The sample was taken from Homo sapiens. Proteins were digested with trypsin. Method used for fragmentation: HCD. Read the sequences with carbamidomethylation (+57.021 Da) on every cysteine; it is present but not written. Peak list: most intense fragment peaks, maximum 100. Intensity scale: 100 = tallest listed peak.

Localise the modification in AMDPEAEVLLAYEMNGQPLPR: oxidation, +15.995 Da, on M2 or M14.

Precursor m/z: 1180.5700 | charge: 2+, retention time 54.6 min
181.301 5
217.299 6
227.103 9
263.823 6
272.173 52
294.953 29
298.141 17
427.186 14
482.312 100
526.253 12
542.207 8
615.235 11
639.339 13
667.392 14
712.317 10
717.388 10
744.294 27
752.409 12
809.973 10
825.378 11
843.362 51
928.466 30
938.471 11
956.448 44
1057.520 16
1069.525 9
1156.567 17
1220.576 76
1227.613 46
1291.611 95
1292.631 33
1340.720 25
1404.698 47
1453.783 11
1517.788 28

Take b8 at 843.362, y10 at 1220.576 and y11 at 1291.611: this evidence fits M14 and not M2. AMDPEAEVLLAYEM[Oxidation]NGQPLPR, modified at M14.

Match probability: 99%
Peak labels:
m/z 227.103: int(PE)
m/z 272.173: y2
m/z 298.141: int(PEA)
m/z 427.186: int(PEAE)
m/z 482.312: y4
m/z 526.253: int(PEAEV)
m/z 615.235: b6
m/z 639.339: int(PEAEVL)
m/z 667.392: y6
m/z 744.294: b7
m/z 843.362: b8
m/z 928.466: y8
m/z 956.448: b9
m/z 1057.520: y9
m/z 1069.525: b10
m/z 1220.576: y10
m/z 1227.613: y11-CH4SO
m/z 1291.611: y11
m/z 1404.698: y12
m/z 1453.783: y13-CH4SO
m/z 1517.788: y13